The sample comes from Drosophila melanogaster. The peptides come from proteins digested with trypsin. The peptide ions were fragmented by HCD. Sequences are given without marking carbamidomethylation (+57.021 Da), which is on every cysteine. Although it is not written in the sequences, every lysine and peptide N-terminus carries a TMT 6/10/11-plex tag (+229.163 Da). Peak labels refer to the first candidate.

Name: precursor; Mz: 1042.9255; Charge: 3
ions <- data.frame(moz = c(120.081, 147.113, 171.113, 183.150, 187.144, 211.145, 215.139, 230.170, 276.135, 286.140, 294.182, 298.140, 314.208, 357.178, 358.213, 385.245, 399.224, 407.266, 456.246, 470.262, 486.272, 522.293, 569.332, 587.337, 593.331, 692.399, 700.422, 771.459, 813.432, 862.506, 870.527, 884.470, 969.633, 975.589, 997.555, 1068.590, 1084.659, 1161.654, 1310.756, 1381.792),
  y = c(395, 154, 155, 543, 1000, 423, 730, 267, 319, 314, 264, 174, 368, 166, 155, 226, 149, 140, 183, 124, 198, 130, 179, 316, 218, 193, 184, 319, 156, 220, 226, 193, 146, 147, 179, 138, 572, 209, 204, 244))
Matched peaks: 997.555 y7 | 1068.590 y8 | 230.170 whole tag
Proposed peptide: HWHQMLSSLRKPVAMWHVLRR - tentative, 60% or anything else - tentative, 40%
Observed mass: 3125.755 Da